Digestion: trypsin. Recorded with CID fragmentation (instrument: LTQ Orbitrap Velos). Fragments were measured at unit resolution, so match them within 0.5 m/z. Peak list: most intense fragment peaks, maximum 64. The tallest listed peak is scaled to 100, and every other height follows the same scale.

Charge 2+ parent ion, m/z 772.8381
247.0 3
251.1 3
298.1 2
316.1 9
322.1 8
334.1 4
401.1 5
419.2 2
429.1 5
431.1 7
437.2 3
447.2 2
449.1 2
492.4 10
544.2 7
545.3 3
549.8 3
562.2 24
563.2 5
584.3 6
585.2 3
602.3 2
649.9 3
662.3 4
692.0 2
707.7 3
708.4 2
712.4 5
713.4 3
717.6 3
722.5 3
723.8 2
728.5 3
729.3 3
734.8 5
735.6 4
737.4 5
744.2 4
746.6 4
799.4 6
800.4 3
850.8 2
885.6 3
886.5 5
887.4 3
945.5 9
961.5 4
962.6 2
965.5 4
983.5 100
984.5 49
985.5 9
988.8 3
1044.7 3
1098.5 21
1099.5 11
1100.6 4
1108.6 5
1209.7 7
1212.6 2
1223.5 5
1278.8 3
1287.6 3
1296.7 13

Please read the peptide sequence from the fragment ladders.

The uncharged mass of the precursor at m/z 772.8381 (2+) is 1543.662 Da.

Starting from water plus a proton (19.018), the y series reads from the C-terminus:
y2 322.1: +303.1 = perhaps F + R, or M(+15.99) + R (order unknown)
y3 437.2: +115.1 = D
y4 584.3: +147.1 = F
y5 712.4: +128.1 = K/Q
y6 799.4: +87.0 = S
y7 886.5: +87.1 = S
y8 983.5: +97.0 = P
y9 1098.5: +115.0 = D
Mass difference, last y ion to MH+: 446.2 = a gap of unknown composition

The b series goes from the N-terminus, and its starting value is a proton (1.007):
b2 247.0: +246.0 = perhaps D + M, or F + V, or M(+15.99) + V (order unknown)
b3 334.1: +87.1 = S
b4 447.2: +113.1 = L/I
b5 562.2: +115.0 = D
b(n) 961.5: +399.3 = a gap of unknown composition
b(n) 1108.6: +147.1 = F
b(n) 1223.5: +114.9 = D
Gap from the last b ion to MH+ - H2O: 303.2 = perhaps F + R, or M(+15.99) + R (order unknown)

Putting the steps together: {246.0}SLDPSS(K/Q)FD{303.1}. This is not a full sequence. Any L could be I.

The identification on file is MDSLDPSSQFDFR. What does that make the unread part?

- MD: calculated 246.067, observed 246.0
- FR: calculated 303.170, observed 303.1
Whole peptide: calculated 1543.661 Da, measured 1543.662.

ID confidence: 0.99
Annotation: y(8)+ 983.5, y(8)+ M+1 984.5, b(5)+ 562.2, y(9)+ 1098.5, y(9)+ M+1 1099.5, y(8)++ 492.4, b(3)-H2O+ 316.1, y(2)+ 322.1, b(5)-H2O+ 544.2, y(4)+ 584.3, y(6)+ 799.4, b(5)+ M+1 563.2, b(11)+ 1223.5, y(5)+ 712.4, y(7)+ 886.5, b(10)+ 1108.6, b(9)+ 961.5, y(8)-H2O+ 965.5, b(3)+ 334.1, y(9)++ 549.8, y(6)+ M+1 800.4, y(7)+ M+1 887.4, y(11)++ 649.9, y(3)+ 437.2, y(4)+ M+1 585.2, b(2)+ 247.0, b(5)-H2O+ M+1 545.3, b(9)+ M+1 962.6, b(4)+ 447.2